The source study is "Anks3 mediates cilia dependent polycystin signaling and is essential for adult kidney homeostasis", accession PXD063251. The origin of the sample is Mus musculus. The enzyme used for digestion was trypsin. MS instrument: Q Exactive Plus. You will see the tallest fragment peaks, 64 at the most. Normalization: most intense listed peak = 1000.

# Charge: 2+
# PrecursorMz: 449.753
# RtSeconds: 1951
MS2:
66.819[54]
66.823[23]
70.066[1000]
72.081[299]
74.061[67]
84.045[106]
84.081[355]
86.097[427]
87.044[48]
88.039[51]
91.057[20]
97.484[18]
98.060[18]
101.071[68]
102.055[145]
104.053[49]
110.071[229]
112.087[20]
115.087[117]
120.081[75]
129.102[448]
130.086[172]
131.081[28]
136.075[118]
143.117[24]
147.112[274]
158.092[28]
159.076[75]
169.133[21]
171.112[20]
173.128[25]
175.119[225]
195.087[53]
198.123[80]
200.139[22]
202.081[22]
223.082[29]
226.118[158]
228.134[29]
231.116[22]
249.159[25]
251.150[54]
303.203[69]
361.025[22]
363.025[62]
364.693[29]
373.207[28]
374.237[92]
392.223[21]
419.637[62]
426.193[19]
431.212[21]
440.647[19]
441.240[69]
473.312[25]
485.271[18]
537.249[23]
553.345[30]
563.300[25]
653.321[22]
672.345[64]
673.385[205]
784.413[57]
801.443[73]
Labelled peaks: y1 at 147.112, y3 at 303.203, y4 at 374.237, y7 at 673.385, y8 at 801.443, b2 at 226.118, b4 at 426.193, b7 at 653.321, y1-H2O at 129.102, y1-NH3 at 130.086, y8-NH3 at 784.413, y8-H2O++ at 392.223, a2 at 198.123, parent-NH3++ at 441.240, int(VA-CO) at 143.117, int(VA) at 171.112, int(VAG) at 228.134, immonium P at 70.066, immonium V at 72.081, immonium E-H2O at 84.045, immonium K-NH3 at 84.081, immonium Q at 101.071, immonium E at 102.055
Candidate peptides:
- PQAEVAGVK 99%
Modified residues: none; Theoretical neutral mass: 897.4920 Da; Share of listed intensity explained: 61%; Bond coverage: 7 of 8; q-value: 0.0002; Source protein: MICAL-like protein 2 (Micall2, Q3TN34); Organism: Mus musculus